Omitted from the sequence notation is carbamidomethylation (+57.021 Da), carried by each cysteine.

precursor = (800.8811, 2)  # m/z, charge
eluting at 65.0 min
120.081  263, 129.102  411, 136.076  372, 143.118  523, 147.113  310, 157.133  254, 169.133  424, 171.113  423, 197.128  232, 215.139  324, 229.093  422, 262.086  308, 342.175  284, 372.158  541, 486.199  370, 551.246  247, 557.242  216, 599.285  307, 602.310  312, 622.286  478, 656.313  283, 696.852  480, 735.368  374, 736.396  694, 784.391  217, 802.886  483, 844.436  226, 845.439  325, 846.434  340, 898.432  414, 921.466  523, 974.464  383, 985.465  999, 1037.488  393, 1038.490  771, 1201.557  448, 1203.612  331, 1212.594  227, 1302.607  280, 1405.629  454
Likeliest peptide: GIETYGEDPYLTSR
ID confidence: possible
Neutral mass: 1599.748 Da
Explained peaks: 736.40 [y6], 1037.49 [y9], 171.11 [b2], 143.12 [a2], 136.08 [Imm-Y]

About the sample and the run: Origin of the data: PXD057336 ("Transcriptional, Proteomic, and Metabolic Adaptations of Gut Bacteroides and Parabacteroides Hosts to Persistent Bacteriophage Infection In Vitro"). The protease used was trypsin. Fragmentation by HCD; spectra measured on Orbitrap Exploris 480.